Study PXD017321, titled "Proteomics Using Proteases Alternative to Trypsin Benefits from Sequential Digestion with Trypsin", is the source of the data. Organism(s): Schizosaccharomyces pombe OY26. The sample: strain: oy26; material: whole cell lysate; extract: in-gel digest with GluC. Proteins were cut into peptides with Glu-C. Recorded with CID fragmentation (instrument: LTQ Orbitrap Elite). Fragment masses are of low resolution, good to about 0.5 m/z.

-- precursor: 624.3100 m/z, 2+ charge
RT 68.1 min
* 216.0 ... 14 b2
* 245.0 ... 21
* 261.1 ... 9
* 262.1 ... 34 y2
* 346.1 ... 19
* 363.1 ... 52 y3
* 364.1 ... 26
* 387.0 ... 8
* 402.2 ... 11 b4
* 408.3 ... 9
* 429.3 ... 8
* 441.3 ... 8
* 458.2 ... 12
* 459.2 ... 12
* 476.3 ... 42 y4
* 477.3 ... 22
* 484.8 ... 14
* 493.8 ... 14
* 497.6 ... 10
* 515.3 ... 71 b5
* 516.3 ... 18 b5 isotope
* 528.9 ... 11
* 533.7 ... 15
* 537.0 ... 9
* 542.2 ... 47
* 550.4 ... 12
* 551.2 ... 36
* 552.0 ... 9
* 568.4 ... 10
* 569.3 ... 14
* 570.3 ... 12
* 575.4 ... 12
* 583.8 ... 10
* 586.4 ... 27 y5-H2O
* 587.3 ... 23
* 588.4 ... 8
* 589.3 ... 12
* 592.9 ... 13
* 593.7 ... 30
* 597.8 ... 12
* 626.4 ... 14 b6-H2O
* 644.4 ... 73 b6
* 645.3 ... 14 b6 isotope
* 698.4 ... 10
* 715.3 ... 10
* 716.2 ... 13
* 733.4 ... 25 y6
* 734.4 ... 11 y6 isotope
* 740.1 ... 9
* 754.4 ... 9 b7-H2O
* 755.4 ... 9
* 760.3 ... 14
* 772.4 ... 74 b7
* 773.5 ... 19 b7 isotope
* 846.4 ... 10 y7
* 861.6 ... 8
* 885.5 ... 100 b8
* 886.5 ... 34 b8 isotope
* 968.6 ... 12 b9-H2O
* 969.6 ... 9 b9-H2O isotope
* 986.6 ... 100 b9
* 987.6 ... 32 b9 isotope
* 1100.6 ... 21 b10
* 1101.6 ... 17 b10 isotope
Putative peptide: KSDALEQLTNE, 99%
Mods: none
Calculated monoisotopic mass: 1246.6041 Da
Organism: Schizosaccharomyces pombe
Neutral mass: 1246.605 Da